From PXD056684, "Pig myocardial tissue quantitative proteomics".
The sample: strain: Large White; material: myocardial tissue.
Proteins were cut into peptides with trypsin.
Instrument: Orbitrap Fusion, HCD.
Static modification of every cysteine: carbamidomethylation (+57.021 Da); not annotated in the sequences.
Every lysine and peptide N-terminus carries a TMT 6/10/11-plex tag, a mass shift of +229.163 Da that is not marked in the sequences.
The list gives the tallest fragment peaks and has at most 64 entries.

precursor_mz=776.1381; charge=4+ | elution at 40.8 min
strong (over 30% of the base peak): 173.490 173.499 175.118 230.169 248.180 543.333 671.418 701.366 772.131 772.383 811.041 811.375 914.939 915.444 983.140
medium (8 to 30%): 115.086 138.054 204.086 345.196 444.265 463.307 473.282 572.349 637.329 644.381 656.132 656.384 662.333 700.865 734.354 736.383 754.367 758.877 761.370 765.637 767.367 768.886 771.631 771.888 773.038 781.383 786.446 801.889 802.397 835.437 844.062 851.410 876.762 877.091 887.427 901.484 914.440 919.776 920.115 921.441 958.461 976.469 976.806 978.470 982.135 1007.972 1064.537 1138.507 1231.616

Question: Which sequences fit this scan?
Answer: DVVTQESERPESDRNSQEDVVIQGR, near certain

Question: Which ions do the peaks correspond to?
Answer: 175.118 y1; 230.169 whole tag; 345.196 b1; 444.265 b2; 473.282 y4; 543.333 b3; 572.349 y5; 637.329 b9++; 644.381 b4; 662.333 y17+++; 671.418 y6; 700.865 y12++; 701.366 y12++ isotope; 734.354 y19+++; 771.631 parent-H2O++++; 771.888 parent-NH3++++; 786.446 y7; 801.889 y14++; 802.397 y14++ isotope; 811.041 b19+++; 811.375 b19+++ isotope; 844.062 b20+++; 851.410 b13++; 877.091 b21+++; 901.484 b6; 914.939 y16++; 915.444 y16++ isotope; 919.776 y24+++; 920.115 y24+++ isotope; 976.469 b24+++; 976.806 b24+++ isotope